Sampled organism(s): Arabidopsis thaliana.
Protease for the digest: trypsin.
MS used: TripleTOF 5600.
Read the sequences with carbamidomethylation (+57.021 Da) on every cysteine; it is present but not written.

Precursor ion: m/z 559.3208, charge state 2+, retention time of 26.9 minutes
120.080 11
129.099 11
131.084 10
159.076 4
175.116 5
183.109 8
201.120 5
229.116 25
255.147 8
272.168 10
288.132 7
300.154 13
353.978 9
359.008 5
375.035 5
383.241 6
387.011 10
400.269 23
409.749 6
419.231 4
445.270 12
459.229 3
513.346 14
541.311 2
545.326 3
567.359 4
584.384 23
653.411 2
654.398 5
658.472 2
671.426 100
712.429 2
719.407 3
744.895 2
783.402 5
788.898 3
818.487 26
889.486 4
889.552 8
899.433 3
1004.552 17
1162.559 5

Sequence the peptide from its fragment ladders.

The uncharged mass of the precursor at m/z 559.3208 (2+) is 1116.627 Da.

The y ions, taken from the C-terminus, build up from water plus a proton (19.018):
y1 175.116: +156.098 = R
y2 272.168: +97.052 = P
y3 400.269: +128.101 = K
y4 513.346: +113.077 = L/I
y5 584.384: +71.038 = A
y6 671.426: +87.042 = S
y7 818.487: +147.061 = F
y? 1004.552: +186.065 = a gap consistent with W, or A + D, or E + G
Delta mass, final y ion to intact peptide (MH+): 113.08 = L/I

We read the b series from the N-terminus, starting from a proton (1.007):
b2 229.116: +228.109 = a gap consistent with D + L/I, or E + V, or M + P
b3 300.154: +71.038 = A

From b 229.116, y 1004.552 and the neutral mass: 115.03 = D

Assigned peptide LDAFSAIKPR, theoretical mass 1116.629 Da. The masses do not tell L from I, so that choice is not read from the ladders.

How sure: secure, 99%
Marked peaks: 175.12 y1, 272.17 y2, 400.27 y3, 513.35 y4, 584.38 y5, 671.43 y6, 818.49 y7, 409.75 y7++, 445.27 y8++, 1004.55 y9, 229.12 b2, 300.15 b3, 255.15 y2-NH3, 383.24 y3-NH3, 567.36 y5-NH3, 653.41 y6-H2O, 654.40 y6-NH3, 201.12 a2, 159.08 int(SA), 419.23 int(FSAI), 120.08 imm F